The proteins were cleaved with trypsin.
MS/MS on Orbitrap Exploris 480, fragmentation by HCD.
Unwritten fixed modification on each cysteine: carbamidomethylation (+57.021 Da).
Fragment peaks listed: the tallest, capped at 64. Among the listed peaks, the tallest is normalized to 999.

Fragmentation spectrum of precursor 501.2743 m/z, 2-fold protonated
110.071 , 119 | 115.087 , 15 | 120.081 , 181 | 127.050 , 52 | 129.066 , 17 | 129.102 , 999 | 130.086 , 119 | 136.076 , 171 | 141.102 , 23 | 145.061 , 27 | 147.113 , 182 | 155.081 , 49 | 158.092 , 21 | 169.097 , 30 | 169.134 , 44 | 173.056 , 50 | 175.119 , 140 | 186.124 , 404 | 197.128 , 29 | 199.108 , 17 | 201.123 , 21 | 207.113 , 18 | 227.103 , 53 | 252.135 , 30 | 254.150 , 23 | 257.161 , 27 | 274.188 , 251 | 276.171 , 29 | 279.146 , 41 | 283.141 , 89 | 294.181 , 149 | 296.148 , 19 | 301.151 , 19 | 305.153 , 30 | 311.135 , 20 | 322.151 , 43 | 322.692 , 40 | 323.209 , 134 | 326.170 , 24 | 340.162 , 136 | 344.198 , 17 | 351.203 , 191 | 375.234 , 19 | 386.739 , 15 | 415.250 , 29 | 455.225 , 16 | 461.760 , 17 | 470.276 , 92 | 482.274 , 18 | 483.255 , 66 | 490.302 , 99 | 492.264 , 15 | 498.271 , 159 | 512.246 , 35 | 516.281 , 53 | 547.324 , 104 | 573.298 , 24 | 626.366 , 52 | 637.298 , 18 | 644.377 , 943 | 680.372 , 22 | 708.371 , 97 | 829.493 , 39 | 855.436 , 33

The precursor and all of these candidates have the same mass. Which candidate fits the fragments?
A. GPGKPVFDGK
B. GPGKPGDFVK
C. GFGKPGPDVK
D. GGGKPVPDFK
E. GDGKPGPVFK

Candidate E, GDGKPGPVFK.

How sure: 99%
Identified fragments: 147.113 [y1+], 294.181 [y2+], 490.302 [y4+], 547.324 [y5+], 644.377 [y6+], 322.692 [y6++], 386.739 [y7++], 829.493 [y8+], 415.250 [y8++], 173.056 [b2+], 455.225 [b5+], 512.246 [b6+], 305.153 [b7++], 708.371 [b8+], 855.436 [b9+], 129.102 [y1-H2O+], 130.086 [y1-NH3+], 276.171 [y2-H2O+], 340.162 [b4-H2O+], 296.148 [b7-H2O++], 145.061 [a2+], 680.372 [a8+], 492.264 [precursor-H2O++], 252.135 [int(PGP)], 254.150 [int(GPV)], 301.151 [int(DGK)], 344.198 [int(PVF)], 351.203 [int(PGPV)], 498.271 [int(PGPVF)], 120.081 [imm. F]